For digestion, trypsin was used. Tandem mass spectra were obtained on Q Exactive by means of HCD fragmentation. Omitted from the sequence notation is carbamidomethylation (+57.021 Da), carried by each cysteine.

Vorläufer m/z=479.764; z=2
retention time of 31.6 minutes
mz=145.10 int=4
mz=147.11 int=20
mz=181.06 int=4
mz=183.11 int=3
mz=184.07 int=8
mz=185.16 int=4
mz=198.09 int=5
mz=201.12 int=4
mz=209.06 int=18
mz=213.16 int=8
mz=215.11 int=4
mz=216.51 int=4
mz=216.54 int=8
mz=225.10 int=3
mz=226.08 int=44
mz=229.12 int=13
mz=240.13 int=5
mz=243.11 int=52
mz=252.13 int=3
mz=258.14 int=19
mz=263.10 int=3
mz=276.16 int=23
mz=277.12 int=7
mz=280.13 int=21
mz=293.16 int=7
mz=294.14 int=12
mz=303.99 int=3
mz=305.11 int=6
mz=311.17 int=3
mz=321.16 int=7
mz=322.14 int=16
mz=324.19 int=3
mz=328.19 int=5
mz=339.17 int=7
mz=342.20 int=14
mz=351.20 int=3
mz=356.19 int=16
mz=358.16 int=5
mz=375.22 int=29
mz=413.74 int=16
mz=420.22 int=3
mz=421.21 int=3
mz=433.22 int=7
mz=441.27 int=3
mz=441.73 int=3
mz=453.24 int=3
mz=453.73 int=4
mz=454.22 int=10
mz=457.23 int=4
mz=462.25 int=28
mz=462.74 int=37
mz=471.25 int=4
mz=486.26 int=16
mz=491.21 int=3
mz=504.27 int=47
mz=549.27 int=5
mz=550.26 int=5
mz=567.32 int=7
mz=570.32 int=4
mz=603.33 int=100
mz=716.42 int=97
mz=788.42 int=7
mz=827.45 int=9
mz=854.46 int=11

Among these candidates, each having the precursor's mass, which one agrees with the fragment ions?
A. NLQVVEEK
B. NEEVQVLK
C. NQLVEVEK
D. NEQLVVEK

Option: C; peptide: NQLVEVEK.

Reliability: confident
Identified fragments: 603.33 -> y5, 716.42 -> y6, 243.11 -> b2, 504.27 -> y4, 226.08 -> b2-NH3, 375.22 -> y3, 276.16 -> y2, 147.11 -> y1, 258.14 -> y2-H2O, 356.19 -> b3, 413.74 -> y7-H2O^2, 486.26 -> y4-H2O, 342.20 -> int. LVE, 229.12 -> int. VE, 827.45 -> y7-NH3, 213.16 -> int. LV, 339.17 -> b3-NH3, 328.19 -> int. VEV, 358.16 -> int. EVE, 185.16 -> int. LV-CO, 201.12 -> int. VE-CO, 457.23 -> int. VEVE, 471.25 -> prec-NH3^2, 215.11 -> a2, 441.27 -> int. LVEV, 324.19 -> int. LVE-H2O, 225.10 -> b2-H2O